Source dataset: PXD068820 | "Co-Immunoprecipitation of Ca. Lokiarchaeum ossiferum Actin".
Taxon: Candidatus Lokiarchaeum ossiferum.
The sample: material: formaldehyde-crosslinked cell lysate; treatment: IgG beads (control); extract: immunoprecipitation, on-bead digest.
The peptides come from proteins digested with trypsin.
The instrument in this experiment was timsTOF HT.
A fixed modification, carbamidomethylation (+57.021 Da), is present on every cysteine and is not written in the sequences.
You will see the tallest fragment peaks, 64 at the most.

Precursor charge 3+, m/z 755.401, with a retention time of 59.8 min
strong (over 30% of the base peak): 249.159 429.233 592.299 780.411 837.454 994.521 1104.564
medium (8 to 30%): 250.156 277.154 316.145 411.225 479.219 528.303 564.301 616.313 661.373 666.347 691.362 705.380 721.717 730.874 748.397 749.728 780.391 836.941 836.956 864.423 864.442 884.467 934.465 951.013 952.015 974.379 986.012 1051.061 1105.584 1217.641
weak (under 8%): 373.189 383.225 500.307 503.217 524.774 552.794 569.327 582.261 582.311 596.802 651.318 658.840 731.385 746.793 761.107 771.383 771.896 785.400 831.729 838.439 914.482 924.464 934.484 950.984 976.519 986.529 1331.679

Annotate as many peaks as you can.
ion	m/z
a2	249.159
b2	277.154
y3	411.225
int(ISDL)	429.233
b4	479.219
y10++	552.794
a5	564.301
b5	592.299
y5	661.373
y12++	666.347
b6	705.380
y13++	730.874
y6-NH3	731.385
y6	748.397
p-NH3+++	749.728
y14-NH3++	771.896
y14++	780.411
y15++	836.956
y8	934.465
y17++	951.013
y18-NH3++	986.012
y18++	994.521
y19++	1051.061
y10	1104.564
b11	1217.641
y12	1331.679

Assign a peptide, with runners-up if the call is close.
- YISDLIVENLGIADSHITYK (high, 99%)

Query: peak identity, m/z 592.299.
m/z 592.299: b5, the first 5 residues (YISDL), charge 1+.

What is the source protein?
GDP-L-fucose synthase (NEF87_004309, A0ABY6HWW9), residues 240 to 259.

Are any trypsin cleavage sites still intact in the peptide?
No missed cleavages.